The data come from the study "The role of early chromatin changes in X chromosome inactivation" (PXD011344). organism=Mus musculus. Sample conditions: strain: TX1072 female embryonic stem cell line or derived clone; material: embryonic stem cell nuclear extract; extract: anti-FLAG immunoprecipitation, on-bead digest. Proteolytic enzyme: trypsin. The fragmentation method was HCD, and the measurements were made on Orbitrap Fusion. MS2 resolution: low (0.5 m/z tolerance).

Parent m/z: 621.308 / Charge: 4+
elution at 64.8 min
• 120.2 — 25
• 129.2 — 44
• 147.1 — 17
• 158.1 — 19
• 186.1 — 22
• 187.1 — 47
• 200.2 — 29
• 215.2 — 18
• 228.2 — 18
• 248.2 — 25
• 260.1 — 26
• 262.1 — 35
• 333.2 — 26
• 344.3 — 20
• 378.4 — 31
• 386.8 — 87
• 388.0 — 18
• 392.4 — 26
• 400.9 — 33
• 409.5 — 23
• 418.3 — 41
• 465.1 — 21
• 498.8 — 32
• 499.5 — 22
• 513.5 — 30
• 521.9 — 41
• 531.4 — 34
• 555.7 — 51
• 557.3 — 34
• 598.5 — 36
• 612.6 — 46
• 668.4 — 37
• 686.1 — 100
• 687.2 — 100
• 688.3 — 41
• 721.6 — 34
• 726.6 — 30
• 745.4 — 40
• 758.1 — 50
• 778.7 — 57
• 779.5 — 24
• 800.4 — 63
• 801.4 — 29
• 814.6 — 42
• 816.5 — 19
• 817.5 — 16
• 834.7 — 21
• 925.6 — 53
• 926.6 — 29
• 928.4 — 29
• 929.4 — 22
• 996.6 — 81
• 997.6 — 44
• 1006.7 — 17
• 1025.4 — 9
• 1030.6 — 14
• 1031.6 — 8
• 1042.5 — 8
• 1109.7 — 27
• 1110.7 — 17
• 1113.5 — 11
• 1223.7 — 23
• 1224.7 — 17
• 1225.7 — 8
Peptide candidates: {"M[Oxidation]DFQVQIFSFLLMSASVIM[Oxidation]SR": "90%"}
Theoretical neutral mass: 2481.2106 Da
Share of listed intensity explained: 23%
From protein: Immunoglobulin kappa variable 4-68 (Igkv4-68, A0A0B4J1I7)
Residues: 1-21
Order not shown by the fragments: M1-F8, M13-V17, I18-M19, S20-R21
Peak identities: 120.2: F immonium | 158.1: y1-NH3 | 262.1: y2 | 499.5: y9^2+ | 521.9: y4 | 555.7: y10^2+ | 612.6: y11^2+ | 686.1: y12^2+ | 687.2: b11^2+ | 1025.4: b8 | 1223.7: y11 | 1224.7: y11 isotope